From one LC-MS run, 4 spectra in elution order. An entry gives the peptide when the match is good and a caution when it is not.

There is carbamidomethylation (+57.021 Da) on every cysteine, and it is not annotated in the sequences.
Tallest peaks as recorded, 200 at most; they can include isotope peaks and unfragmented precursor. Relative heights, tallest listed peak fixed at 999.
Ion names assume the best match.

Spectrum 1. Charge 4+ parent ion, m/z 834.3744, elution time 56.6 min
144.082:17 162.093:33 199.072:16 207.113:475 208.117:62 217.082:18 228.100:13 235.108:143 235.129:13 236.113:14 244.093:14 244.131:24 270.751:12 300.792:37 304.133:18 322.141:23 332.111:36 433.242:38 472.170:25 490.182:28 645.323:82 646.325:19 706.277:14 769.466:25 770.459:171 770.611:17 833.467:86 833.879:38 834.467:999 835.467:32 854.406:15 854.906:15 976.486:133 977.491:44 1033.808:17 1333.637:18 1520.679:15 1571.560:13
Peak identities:
y4	433.242
y6	645.323
y9	976.486
y17++	854.406
b2	235.108
b3	322.141
b3-H2O	304.133
b7-H2O	706.277
a2	207.113
prec++++	833.879
internal SE-H2O	199.072
internal SE	217.082
internal DGA	244.093
internal DK	244.131
internal SED	332.111
a2 M+1	208.117
b2 M+1	236.113
y6 M+1	646.325
y17++ M+1	854.906
y9 M+1	977.491
Sequence: SFSEDSAISAKEDEEGTSDGADKPPHPDASQK as its M+2 isotope (low, 60%)
Measured neutral mass: 3333.468 Da (M+2 peak)

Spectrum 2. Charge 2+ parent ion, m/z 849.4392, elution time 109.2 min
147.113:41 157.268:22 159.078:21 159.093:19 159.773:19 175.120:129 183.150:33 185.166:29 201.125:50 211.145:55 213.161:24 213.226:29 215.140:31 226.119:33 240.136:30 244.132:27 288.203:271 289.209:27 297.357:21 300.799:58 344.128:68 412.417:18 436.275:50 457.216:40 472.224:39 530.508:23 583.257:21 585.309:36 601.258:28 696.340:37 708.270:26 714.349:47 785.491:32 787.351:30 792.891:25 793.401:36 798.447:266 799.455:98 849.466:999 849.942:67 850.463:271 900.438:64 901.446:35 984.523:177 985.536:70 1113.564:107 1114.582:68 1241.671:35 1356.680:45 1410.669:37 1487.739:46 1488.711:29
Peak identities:
y1	175.120
y2	288.203
y7	798.447
y8	984.523
y9	1113.564
y10	1241.671
y11	1356.680
y12	1487.739
y13++	792.891
b2	211.145
b4	457.216
b5	585.309
b6	714.349
b7	900.438
b12	1410.669
b6-H2O	696.340
a2	183.150
internal PMN[Deamidated]	344.128
internal PMN[Deamidated]K	472.224
imm W	159.093
y2 M+1	289.209
y7 M+1	799.455
b7 M+1	901.446
Sequence: LPMN[Deamidated]KEWPANLDLR (very high, 99%)
Elemental formula: C76H120N20O22S
Monoisotopic mass: 1696.8607 Da
Mass error: +1.9 ppm
Matched intensity: 44%
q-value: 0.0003
From protein: Carbamoyl-phosphate synthase [ammonia], mitochondrial (Cps1, P07756)
Protein positions: 827-840
Measured neutral mass: 1696.864 Da

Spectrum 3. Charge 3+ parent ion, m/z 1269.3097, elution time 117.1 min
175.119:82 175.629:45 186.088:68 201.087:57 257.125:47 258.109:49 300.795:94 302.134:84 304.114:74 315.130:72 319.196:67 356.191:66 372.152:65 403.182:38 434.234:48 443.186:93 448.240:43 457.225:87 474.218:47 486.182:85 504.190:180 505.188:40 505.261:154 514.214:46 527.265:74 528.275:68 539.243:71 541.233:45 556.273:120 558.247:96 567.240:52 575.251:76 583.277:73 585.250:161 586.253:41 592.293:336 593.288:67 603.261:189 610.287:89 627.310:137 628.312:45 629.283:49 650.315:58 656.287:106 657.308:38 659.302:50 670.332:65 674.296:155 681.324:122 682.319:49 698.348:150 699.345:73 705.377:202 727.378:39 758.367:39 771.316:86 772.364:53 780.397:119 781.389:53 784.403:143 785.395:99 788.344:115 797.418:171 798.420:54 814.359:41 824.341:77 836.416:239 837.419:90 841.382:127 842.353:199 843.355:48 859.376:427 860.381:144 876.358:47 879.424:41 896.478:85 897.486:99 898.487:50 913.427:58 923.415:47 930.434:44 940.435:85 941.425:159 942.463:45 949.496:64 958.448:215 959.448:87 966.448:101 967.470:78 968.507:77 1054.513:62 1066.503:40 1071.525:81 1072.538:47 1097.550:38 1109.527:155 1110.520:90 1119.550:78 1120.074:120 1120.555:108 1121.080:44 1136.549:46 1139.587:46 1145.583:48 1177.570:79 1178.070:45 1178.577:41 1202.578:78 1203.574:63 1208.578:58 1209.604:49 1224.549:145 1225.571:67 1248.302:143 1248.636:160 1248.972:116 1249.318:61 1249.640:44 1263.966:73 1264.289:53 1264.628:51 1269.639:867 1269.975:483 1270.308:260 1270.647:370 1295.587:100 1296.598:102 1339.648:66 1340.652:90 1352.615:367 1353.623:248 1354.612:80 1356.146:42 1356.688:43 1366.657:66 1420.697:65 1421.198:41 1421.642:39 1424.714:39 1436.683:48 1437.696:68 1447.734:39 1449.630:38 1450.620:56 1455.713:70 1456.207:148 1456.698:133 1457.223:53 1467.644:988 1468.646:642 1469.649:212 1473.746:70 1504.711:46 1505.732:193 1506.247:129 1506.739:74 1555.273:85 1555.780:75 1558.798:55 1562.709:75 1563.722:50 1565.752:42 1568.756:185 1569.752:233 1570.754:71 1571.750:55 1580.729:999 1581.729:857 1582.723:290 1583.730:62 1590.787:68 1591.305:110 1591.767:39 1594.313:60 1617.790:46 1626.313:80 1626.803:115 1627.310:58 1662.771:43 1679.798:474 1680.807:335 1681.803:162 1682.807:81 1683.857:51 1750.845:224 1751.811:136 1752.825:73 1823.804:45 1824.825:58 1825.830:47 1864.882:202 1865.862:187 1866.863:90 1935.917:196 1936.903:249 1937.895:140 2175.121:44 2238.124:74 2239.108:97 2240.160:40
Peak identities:
y1	175.119
y5	527.265
y7	727.378
y8	784.403
y9	897.486
y10	968.507
y12	1202.578
y13	1339.648
y13++	670.332
y23	2238.124
y23++	1119.550
y29++	1455.713
b2	186.088
b3	315.130
b4	443.186
b5	556.273
b6	627.310
b7	698.348
b8	797.418
b9	896.478
b15	1568.756
b34++	1683.857
y11-H2O	1097.550
y12-NH3++	593.288
y14-H2O	1436.683
y16-CH4SO	1504.711
b5-NH3	539.243
b6-NH3	610.287
b7-NH3	681.324
b8-NH3	780.397
b10-H2O	949.496
b23-NH3++	1139.587
a5	528.275
b6 M+1	628.312
b7 M+1	699.345
b8 M+1	798.420
y9 M+1	898.487
y12 M+1	1203.574
y13 M+1	1340.652
y14-H2O M+1	1437.696
y29++ M+1	1456.207
y29++ M+2	1456.698
b15 M+1	1569.752
b15 M+2	1570.754
b15 M+3	1571.750
y23 M+1	2239.108
Sequence: ANEQLAAVVAETQKN[Deamidated]GTISVVLGGDHSM[Oxidation]AIGSISGHAR (high, 85%)
Elemental formula: C159H265N49O57S
Monoisotopic mass: 3804.9065 Da
Mass error: +0.2 ppm
Matched intensity: 17%
From protein: Arginase-1 (Arg1, P07824)
Protein positions: 76-113
Measured neutral mass: 3804.907 Da

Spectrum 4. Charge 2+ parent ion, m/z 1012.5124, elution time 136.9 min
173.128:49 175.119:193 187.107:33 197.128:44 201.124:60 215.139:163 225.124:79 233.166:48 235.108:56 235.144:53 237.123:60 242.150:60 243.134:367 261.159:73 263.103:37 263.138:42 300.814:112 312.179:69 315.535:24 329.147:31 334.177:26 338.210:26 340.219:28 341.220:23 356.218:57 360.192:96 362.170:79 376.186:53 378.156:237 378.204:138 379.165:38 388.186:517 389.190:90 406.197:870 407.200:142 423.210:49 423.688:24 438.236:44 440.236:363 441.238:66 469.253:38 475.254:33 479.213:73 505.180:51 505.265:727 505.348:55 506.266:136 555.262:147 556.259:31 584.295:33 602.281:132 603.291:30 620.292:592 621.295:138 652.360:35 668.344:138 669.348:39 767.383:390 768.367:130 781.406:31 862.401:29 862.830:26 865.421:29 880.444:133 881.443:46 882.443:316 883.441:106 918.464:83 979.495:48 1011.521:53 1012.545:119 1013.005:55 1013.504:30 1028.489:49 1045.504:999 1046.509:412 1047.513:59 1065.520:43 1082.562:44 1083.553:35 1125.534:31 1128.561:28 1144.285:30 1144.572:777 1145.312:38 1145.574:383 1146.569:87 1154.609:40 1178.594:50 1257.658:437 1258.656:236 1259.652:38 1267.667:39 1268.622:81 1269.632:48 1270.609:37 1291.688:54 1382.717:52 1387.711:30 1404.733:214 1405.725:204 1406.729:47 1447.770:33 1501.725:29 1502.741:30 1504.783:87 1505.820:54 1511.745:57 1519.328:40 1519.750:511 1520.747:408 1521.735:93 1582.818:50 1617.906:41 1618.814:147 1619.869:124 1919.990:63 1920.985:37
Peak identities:
y1	175.119
y2	312.179
y3	440.236
y4	555.262
y5	668.344
y7	882.443
y8	1045.504
y9	1144.572
y10	1257.658
y11	1404.733
y12	1519.750
y13	1618.814
b2	243.134
b3	406.197
b4	505.265
b5	620.292
b7	880.444
y3-NH3	423.210
y7-NH3	865.421
y11-NH3	1387.711
b2-H2O	225.124
b3-H2O	388.186
b5-H2O	602.281
a2	215.139
a3	378.204
internal FL-CO	233.166
internal DF-CO	235.108
internal YV-CO	235.144
internal FL	261.159
internal DF	263.103
internal YV	263.138
internal VDF	362.170
internal DFL	376.186
internal VDFL	475.254
internal TYVD	479.213
b3-H2O M+1	389.190
b3 M+1	407.200
y3 M+1	441.238
b4 M+1	506.266
b5 M+1	621.295
y5 M+1	669.348
b7 M+1	881.443
y7 M+1	883.441
y8 M+1	1046.509
y8 M+2	1047.513
y9 M+1	1145.574
y9 M+2	1146.569
y10 M+1	1258.656
y10 M+2	1259.652
y11 M+1	1405.725
y11 M+2	1406.729
y12 M+1	1520.747
Sequence: [Formyl]-ITYVDFLVYDVLDQHR (moderate, 80%) / IT[Formyl]YVDFLVYDVLDQHR (very low, 5%)
Positional isomers that this scan does not fully resolve.
Measured neutral mass: 2023.010 Da

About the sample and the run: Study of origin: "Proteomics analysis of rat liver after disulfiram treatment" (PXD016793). This sample is of Rattus norvegicus origin. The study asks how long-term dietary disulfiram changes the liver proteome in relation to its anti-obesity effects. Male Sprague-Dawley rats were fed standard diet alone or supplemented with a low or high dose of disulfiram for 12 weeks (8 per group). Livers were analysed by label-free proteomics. Conditions of this sample: strain: Sprague-Dawley; material: liver; treatment: none (standard diet alone); dose: 0 mg/kg body weight; medium: standard diet; time: 12 weeks. Proteins were digested with trypsin. Fragment spectra were generated by HCD and measured on Q Exactive.